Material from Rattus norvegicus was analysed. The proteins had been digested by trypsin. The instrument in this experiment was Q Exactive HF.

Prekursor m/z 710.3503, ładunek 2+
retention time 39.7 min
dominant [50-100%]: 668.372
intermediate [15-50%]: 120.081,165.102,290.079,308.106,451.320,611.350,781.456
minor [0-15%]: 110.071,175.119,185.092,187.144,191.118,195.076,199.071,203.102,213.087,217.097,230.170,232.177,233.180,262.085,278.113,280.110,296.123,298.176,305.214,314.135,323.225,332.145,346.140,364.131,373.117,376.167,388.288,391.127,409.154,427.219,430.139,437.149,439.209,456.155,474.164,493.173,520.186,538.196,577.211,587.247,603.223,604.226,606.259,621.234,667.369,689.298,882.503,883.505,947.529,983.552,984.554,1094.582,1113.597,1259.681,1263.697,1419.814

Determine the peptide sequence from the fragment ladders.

For precursor m/z 710.3503 and charge 2+: neutral mass 1418.686 Da.

The y series is read from the C-terminus and starts from water plus a proton (19.018):
y1 451.320: +432.302 = K(+304.21)
y2 611.350: +160.030 = C(+57.02)
y3 668.372: +57.022 = G
y4 781.456: +113.084 = L/I
y5 882.503: +101.047 = T
y6 983.552: +101.049 = T
Whole peptide (MH+) minus the last y ion: 436.14 = an unassigned stretch

b ladder, read from the N-terminal end, beginning with a proton (1.007):
b2 308.106: +307.099 = a gap that fits C(+57.02) + F (order open)
b3 437.149: +129.043 = E
b4 538.196: +101.047 = T

These singly charged ions give only part of the sequence: [gap 307.099]ETTLGC(+57.02)K(+304.21). Mass does not tell L from I, so L stands for either.

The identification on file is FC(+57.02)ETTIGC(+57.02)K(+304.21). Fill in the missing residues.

307.099 Da is FC(+57.02), whose residues add up to 307.099.
The whole peptide comes to 1418.686 Da, against 1418.686 measured.

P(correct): 99%
Identified fragments: imm(F) (120.081), TT-H2O internal (185.092), TT internal (203.102), C(+57.02)E-CO internal (262.085), a2 (280.110), C(+57.02)E internal (290.079), intact tag (305.214), b2 (308.106), ETT-H2O internal (314.135), ETT internal (332.145), C(+57.02)ET-H2O internal (373.117), C(+57.02)ET internal (391.127), a3 (409.154), b3 (437.149), y1 (451.320), b4-H2O (520.186), b4 (538.196), y2 (611.350), b5-H2O (621.234), y3 (668.372), y4 (781.456), y5 (882.503), y6 (983.552), y7-H2O (1094.582)